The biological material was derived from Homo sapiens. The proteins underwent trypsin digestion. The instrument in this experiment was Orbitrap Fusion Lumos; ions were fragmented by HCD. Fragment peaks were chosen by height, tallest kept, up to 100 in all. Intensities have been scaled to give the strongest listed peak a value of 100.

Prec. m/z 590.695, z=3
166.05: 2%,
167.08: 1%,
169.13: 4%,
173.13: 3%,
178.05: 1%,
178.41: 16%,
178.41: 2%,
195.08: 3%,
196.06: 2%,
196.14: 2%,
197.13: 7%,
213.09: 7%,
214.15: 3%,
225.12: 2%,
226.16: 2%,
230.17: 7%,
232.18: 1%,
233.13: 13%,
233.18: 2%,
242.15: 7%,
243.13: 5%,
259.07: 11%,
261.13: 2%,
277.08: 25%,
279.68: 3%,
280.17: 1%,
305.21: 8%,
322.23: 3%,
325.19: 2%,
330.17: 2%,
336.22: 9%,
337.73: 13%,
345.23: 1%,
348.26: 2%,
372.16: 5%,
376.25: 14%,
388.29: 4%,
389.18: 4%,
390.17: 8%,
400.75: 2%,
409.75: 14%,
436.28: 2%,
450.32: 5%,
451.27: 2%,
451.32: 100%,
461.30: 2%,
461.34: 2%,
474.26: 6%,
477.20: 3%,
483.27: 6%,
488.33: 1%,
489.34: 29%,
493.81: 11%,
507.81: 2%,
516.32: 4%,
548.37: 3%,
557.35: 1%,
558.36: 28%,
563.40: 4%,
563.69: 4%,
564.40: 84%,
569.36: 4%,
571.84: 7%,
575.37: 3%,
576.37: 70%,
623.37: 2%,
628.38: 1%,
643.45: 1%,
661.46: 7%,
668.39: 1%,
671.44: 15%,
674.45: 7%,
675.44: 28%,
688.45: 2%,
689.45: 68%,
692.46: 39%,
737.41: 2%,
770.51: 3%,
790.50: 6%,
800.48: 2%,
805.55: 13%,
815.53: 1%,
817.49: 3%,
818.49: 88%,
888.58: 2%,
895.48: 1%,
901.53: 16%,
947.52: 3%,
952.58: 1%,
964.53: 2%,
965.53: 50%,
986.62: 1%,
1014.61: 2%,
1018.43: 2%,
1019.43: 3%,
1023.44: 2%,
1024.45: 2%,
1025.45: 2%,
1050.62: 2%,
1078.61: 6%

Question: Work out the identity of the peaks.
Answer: y1 451.32, y1++ 226.16, y2 564.40, y3 692.46, y4 805.55, y5 952.58, b1 376.25, b2 489.34, b3 576.37, b4 689.45, b5 818.49, b6 965.53, b7 1078.61, y3-H2O 674.45, y3-NH3 675.44, y5-CH4SO 888.58, b3-H2O 558.36, b4-H2O 671.44, b5-H2O 800.48, b6-CH4SO 901.53, b6-H2O 947.52, b7-CH4SO 1014.61, a1 348.26, a2 461.34, a3 548.37, a4 661.46, a5 790.50, a7 1050.62, precursor-CH4SO+++ 569.36, internal IQ-CO 214.15, internal LE-H2O 225.12, internal M(ox)I-CO 233.13, internal IQ 242.15, internal LE 243.13, internal EM(ox)-H2O 259.07, internal M(ox)I 261.13, internal EM(ox) 277.08, internal SLE 330.17, internal LEM(ox)-H2O 372.16, internal M(ox)IQ 389.18, internal LEM(ox) 390.17, internal SLEM(ox) 477.20, intact tag 305.21

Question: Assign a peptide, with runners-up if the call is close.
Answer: {"(tmtpro)-ALSLEM(ox)IQLK(tmtpro)": "99%"}

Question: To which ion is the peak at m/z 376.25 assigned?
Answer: The peak at m/z 376.25 is the ion b1, which here means the first residue (A), charge 1+.

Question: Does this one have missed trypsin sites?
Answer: Missed cleavages: none.

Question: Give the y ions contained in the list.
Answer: y1, y2, y3, y4 and y5.